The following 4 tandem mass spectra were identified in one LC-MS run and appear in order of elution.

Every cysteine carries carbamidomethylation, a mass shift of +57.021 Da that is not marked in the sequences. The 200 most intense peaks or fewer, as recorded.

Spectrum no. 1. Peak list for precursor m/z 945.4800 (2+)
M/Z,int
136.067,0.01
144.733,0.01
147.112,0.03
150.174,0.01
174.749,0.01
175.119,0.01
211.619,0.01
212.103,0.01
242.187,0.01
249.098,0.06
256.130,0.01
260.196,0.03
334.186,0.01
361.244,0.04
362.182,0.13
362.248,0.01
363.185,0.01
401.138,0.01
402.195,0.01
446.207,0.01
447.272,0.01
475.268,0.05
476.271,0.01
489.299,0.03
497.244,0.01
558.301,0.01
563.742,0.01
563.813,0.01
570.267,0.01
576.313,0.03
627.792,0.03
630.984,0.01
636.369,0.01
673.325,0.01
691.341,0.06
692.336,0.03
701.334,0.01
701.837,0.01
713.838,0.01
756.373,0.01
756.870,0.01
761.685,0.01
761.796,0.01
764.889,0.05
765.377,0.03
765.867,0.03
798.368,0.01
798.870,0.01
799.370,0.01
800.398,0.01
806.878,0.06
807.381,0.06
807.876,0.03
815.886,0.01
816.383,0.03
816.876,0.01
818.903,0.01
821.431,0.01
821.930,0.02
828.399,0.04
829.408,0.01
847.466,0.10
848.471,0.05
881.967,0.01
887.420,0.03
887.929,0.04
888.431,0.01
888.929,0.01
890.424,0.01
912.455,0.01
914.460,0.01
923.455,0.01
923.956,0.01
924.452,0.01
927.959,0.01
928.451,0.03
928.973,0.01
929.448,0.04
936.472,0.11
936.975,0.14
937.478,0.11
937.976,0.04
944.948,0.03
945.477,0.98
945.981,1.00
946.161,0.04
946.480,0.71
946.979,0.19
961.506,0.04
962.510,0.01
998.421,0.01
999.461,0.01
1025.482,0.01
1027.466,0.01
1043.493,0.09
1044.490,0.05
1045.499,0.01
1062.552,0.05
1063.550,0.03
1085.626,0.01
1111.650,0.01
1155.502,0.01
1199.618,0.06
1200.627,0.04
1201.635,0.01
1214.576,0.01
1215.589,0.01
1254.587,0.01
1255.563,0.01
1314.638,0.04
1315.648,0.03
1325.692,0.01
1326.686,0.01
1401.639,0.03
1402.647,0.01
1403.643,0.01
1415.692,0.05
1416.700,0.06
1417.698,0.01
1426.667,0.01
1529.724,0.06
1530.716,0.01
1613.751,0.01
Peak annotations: y1 +K at 147.112, y2 +L at 260.196, y3 +T at 361.244, y4 +Q at 489.299, y5 +F at 636.369, y7 +PN at 847.466, y8 +N at 961.506, y9 +T at 1062.552, y10 +H at 1199.618, y11 +D at 1314.638, y12 +T at 1415.692, y13 2+ +L at 764.889, y14 2+ +L at 821.431, b2 +(pyro)-QH at 249.098, b3 +L at 362.182, b4 +L at 475.268, b5 +T at 576.313, b6 +D at 691.341, b7 +H at 828.399, b8 +T at 929.448, b9 +N at 1043.493, b11 +PN at 1254.587, b11 2+ at 627.792, b12 +F at 1401.639, b12 2+ at 701.334, b13 +Q at 1529.724, b14 2+ +T at 815.886, y2-H2O at 242.187, y13-NH3 2+ at 756.373, b5-H2O at 558.301, b6-H2O at 673.325, b9-H2O at 1025.482, b14-NH3 at 1613.751, b14-H2O 2+ at 806.878, a3 at 334.186, a4 at 447.272, precursor-H2O 2+ at 936.472, precursor-NH3 2+ at 936.975, precursor 2+ at 945.477, internal NP at 212.103, y3 iso1 at 362.248, b3 iso1 at 363.185, b4 iso1 at 476.271, b12 2+ iso1 at 701.837, y13-NH3 2+ iso1 at 756.870, b14-H2O 2+ iso1 at 807.381, b14-H2O 2+ iso2 at 807.876, b7 iso1 at 829.408, y7 iso1 at 848.471, precursor-NH3 2+ iso1 at 937.478, precursor-NH3 2+ iso2 at 937.976, precursor 2+ iso1 at 945.981, precursor 2+ iso2 at 946.480, precursor 2+ iso3 at 946.979, y8 iso1 at 962.510, b9 iso1 at 1044.490, b9 iso2 at 1045.499, y9 iso1 at 1063.550, y10 iso1 at 1200.627, y10 iso2 at 1201.635, y11 iso1 at 1315.648, b12 iso1 at 1402.647, b12 iso2 at 1403.643, y12 iso1 at 1416.700, y12 iso2 at 1417.698, b13 iso1 at 1530.716
Top hit: (pyro)-QHLLTDHTNPNFQTLK
Estimated probability: 99%
Mass error: +1.2 ppm; Residues the ladder does not order: Q1-H2, P10-N11

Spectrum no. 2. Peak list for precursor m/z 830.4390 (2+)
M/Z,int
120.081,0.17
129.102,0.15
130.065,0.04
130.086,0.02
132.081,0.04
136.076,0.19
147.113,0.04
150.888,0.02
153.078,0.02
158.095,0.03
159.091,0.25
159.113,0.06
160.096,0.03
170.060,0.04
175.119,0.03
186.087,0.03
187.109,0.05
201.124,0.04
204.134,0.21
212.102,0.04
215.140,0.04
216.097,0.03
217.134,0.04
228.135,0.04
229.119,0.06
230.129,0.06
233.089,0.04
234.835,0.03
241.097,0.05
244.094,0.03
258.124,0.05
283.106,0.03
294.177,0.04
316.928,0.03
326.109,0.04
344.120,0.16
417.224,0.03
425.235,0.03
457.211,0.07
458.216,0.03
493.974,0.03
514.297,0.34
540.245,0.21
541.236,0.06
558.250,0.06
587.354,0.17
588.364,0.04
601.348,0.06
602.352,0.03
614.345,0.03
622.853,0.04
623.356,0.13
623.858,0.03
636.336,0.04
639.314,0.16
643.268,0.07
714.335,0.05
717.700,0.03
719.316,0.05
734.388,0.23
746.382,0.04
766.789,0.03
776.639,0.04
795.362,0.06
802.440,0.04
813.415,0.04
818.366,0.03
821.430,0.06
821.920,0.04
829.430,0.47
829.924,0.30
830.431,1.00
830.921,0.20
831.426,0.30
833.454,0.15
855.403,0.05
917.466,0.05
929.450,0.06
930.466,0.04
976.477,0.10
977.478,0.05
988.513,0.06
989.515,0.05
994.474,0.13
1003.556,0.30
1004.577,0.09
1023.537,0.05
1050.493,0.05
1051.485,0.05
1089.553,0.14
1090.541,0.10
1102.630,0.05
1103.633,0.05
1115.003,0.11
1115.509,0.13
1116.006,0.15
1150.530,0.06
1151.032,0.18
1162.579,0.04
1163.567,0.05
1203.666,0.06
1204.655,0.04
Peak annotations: y1 +K at 147.113, y2 +G at 204.134, y5 +PNV at 514.297, y7 +GY at 734.388, y8 +V at 833.454, y8 2+ at 417.224, y10 +GL at 1003.556, y11 +V at 1102.630, y12 +T at 1203.666, b3 +(carb)-DGQ at 344.120, b4 +L at 457.211, b5 +T at 558.250, b7 +VG at 714.335, y1-H2O at 129.102, y1-NH3 at 130.086, y2-NH3 at 187.109, b3-H2O at 326.109, b5-H2O at 540.245, b6-H2O at 639.314, precursor-H2O 2+ at 821.430, precursor-NH3 2+ at 821.920, Imm-Y at 136.076, b4 iso1 at 458.216, y11 iso1 at 1103.633
Top hit: (carb)-DGQLTVGLVGYPNVGK
Estimated probability: 99%
Mass error: +0.4 ppm; Residues the ladder does not order: D1-Q3, G10-Y11, P12-V14

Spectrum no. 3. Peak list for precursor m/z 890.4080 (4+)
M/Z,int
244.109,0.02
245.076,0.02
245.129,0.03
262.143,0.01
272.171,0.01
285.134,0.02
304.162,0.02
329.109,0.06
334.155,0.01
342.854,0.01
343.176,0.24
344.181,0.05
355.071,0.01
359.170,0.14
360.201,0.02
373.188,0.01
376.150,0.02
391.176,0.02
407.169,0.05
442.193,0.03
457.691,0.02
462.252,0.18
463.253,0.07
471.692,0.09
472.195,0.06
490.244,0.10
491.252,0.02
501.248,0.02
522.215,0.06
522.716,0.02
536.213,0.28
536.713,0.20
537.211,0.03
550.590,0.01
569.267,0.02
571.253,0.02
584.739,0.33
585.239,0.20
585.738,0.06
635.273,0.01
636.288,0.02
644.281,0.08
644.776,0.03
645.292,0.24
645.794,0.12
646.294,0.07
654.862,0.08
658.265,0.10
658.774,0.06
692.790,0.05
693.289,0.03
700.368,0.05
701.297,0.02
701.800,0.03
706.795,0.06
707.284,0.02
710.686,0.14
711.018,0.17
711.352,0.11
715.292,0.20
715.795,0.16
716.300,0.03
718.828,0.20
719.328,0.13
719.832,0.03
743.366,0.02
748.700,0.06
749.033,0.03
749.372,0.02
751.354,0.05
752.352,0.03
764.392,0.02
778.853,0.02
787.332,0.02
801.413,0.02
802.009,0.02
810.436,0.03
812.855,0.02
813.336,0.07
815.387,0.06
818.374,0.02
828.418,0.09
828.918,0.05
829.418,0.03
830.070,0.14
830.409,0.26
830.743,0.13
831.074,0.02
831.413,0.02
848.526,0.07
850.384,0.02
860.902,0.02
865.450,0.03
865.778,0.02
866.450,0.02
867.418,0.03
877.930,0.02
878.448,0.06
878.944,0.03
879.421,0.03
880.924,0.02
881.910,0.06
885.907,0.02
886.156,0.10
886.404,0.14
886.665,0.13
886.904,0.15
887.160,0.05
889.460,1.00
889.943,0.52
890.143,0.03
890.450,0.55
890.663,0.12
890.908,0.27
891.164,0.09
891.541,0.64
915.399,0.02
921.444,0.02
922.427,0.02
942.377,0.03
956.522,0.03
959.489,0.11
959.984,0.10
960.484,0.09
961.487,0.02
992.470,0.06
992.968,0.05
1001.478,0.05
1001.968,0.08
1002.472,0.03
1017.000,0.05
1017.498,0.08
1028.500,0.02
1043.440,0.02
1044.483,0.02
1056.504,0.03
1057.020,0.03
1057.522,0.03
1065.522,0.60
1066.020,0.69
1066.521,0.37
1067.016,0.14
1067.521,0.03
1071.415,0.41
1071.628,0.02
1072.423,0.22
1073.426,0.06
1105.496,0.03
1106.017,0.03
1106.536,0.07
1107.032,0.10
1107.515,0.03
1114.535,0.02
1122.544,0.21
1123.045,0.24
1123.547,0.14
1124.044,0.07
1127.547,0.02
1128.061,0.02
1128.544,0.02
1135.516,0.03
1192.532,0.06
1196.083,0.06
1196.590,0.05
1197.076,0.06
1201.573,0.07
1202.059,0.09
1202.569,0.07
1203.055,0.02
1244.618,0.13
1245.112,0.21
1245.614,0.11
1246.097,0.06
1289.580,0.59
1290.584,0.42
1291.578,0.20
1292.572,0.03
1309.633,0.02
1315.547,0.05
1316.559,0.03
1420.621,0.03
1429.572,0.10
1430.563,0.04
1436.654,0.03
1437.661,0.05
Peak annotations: y2 +DK at 262.143, y4 +SI at 462.252, y7 +ESH at 815.387, y14 2+ at 828.418, y16 2+ +YV at 959.489, y17 2+ +D at 1017.000, y18 2+ +P at 1065.522, y18 3+ at 710.686, y19 2+ +N at 1122.544, y19 3+ at 748.700, y20 2+ +F at 1196.083, y21 2+ +P at 1244.618, y21 3+ at 830.070, b2 +HF at 285.134, b4 +FH at 569.267, b6 +ED at 813.336, b6 2+ at 407.169, b7 +E at 942.377, b7 2+ at 471.692, b8 +E at 1071.415, b8 2+ at 536.213, b9 2+ +P at 584.739, b10 +F at 1315.547, b10 2+ at 658.265, b11 +N at 1429.572, b11 2+ at 715.292, b15 3+ at 635.273, b22 3+ at 915.399, y18-H2O 2+ at 1056.504, y18-NH3 2+ at 1057.020, b11-NH3 2+ at 706.795, precursor-H2O 4+ at 885.907, precursor-NH3 4+ at 886.156, internal ED at 245.076, internal PF at 245.129, internal PFN at 359.170, internal PDY at 376.150, internal YVEV at 491.252, internal PFNPD at 571.253, y4 iso1 at 463.253, b7 2+ iso1 at 472.195, b8 2+ iso1 at 536.713, b8 2+ iso2 at 537.211, b9 2+ iso1 at 585.239, b9 2+ iso2 at 585.738, y18 3+ iso1 at 711.018, y18 3+ iso2 at 711.352, b11 2+ iso1 at 715.795, b11 2+ iso2 at 716.300, y19 3+ iso1 at 749.033, y19 3+ iso2 at 749.372, y14 2+ iso1 at 828.918, y14 2+ iso2 at 829.418, y21 3+ iso1 at 830.409, y21 3+ iso2 at 830.743, y21 3+ iso3 at 831.074, precursor-NH3 4+ iso1 at 886.404, y16 2+ iso1 at 959.984, y16 2+ iso2 at 960.484, y17 2+ iso1 at 1017.498, y18-NH3 2+ iso1 at 1057.522, y18 2+ iso1 at 1066.020, y18 2+ iso2 at 1066.521, y18 2+ iso3 at 1067.016, b8 iso1 at 1072.423, b8 iso2 at 1073.426, y19 2+ iso1 at 1123.045, y19 2+ iso2 at 1123.547, y19 2+ iso3 at 1124.044, y20 2+ iso1 at 1196.590, y21 2+ iso1 at 1245.112, y21 2+ iso2 at 1245.614, b10 iso1 at 1316.559
Top hit: HFFHEDEEPFNPDYVEVDRILDESHSIDK
Estimated probability: 90%
Mass error: +0.5 ppm; Residues the ladder does not order: H1-F2, F3-H4, E5-D6, Y14-V15, E16-D22, E23-H25, S26-I27, D28-K29

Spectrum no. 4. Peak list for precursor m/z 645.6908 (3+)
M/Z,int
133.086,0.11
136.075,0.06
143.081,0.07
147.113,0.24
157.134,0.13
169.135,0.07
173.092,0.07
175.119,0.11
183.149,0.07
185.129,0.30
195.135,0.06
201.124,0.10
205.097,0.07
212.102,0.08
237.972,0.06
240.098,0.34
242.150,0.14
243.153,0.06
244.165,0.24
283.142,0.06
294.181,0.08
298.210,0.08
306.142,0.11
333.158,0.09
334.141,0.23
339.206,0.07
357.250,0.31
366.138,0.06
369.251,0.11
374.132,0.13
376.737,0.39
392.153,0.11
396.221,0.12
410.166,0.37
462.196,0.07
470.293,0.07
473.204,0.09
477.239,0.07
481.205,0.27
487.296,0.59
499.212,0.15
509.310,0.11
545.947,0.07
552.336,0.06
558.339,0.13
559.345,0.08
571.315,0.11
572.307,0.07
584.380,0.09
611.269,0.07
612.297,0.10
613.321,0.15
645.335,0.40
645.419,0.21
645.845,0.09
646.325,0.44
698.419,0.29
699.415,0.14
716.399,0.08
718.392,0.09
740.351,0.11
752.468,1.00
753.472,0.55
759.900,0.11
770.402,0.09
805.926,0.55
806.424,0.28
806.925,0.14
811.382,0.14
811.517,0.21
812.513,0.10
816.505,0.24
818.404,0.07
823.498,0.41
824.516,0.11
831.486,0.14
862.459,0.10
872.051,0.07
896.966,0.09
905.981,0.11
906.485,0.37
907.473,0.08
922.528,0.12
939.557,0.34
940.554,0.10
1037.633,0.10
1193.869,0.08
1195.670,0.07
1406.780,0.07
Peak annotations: y1 +K at 147.113, y2 +P at 244.165, y3 +L at 357.250, y5 +NL at 584.380, y7 +PA at 752.468, y7 2+ at 376.737, y8 +A at 823.498, y10 +TL at 1037.633, b2 +(pyro)-QQ at 240.098, b5 +STA at 499.212, b6 +L at 612.297, b7 +Q at 740.351, b8 +A at 811.382, b4-H2O at 410.166, b5-H2O at 481.205, a2 at 212.102, internal PAN at 283.142, internal PANL at 396.221, internal PANLL at 509.310, y7 iso1 at 753.472
Top hit: (pyro)-QQSTALQASTLAPANLLPK
Estimated probability: 99%
Mass error: +1.7 ppm; Residues the ladder does not order: Q1-Q2, S3-A5, T10-L11, P13-A14, N15-L16

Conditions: Sampled organism(s): Homo sapiens. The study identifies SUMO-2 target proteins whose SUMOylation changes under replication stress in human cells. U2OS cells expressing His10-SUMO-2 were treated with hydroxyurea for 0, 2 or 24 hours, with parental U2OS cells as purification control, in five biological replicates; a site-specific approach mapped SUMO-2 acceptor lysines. Sample details: strain: U2OS; treatment: hydroxyurea; time: 24 h; extract: His10-SUMO-2 conjugate purification (denaturing). The enzyme used for digestion was trypsin. Peptide fragmentation: HCD.